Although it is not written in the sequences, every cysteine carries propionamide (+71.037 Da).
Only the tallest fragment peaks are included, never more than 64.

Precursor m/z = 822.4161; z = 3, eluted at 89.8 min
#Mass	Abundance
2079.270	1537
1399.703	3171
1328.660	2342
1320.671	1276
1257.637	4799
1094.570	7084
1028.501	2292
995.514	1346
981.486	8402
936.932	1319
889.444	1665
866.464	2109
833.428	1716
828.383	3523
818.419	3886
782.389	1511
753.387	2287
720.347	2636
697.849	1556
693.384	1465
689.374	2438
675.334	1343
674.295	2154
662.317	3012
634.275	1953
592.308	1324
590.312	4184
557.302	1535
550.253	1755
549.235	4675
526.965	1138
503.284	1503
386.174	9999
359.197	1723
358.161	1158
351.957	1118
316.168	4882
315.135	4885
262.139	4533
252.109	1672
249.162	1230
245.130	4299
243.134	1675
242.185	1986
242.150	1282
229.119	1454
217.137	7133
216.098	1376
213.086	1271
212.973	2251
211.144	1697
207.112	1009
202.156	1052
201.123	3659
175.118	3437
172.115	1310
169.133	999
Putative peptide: NYIEGTKM(ox)LAAYLYEVSQLKD - 0.99
Formula: C111H173N25O36S
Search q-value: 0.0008
From protein: Cytosolic non-specific dipeptidase (CNDP2, Q3ZC84)
Precursor neutral mass: 2464.226 Da
Order taken from the database: N1-L9, Q18-L19, K20-D21
Annotation: 262.14 -> y2, 503.28 -> y4, 590.31 -> y5, 689.37 -> y6, 818.42 -> y7, 889.44 -> b8-CH4SO, 981.49 -> y8, 1094.57 -> y9, 1257.64 -> y10, 1328.66 -> y11, 1399.70 -> y12

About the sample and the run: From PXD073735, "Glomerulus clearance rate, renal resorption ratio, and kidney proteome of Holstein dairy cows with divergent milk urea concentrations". The sample analysed here came from Bos taurus. Recorded for this sample: strain: German Holstein; material: kidney cortex and medulla; medium: total mixed ration, 15% crude protein. Proteins were cut into peptides with trypsin. The measurements were made on Q Exactive HF.